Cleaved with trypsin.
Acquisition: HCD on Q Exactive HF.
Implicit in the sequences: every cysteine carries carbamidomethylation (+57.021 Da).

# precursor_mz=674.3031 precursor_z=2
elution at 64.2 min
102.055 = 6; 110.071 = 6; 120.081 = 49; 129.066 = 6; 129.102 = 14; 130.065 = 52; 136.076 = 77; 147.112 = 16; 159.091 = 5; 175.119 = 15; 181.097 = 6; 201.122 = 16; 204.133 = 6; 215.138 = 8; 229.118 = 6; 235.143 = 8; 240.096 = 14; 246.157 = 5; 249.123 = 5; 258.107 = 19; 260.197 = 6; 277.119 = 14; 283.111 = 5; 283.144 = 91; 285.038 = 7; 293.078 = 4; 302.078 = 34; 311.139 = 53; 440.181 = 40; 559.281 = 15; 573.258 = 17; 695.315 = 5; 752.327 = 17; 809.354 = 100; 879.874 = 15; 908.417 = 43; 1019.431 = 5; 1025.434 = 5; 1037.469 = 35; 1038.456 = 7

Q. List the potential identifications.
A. YFEVGGGSGGFDR
Probability correct: 99%

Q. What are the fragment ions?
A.
immonium E: 102.055
immonium F: 120.081
immonium Y: 136.076
y1: 175.119
int(EV-CO): 201.122
int(EV): 229.118
int(FE-CO): 249.123
int(FE): 277.119
a2: 283.144
b2: 311.139
b3: 440.181
y7: 695.315
y8: 752.327
y9: 809.354
y10: 908.417
y11: 1037.469

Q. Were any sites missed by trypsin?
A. None.

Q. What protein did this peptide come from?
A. Ubiquitin carboxyl-terminal hydrolase 19 (UBP19, Q9SJA1), residues 38 to 50 (not unique: other genes encoding it, 5).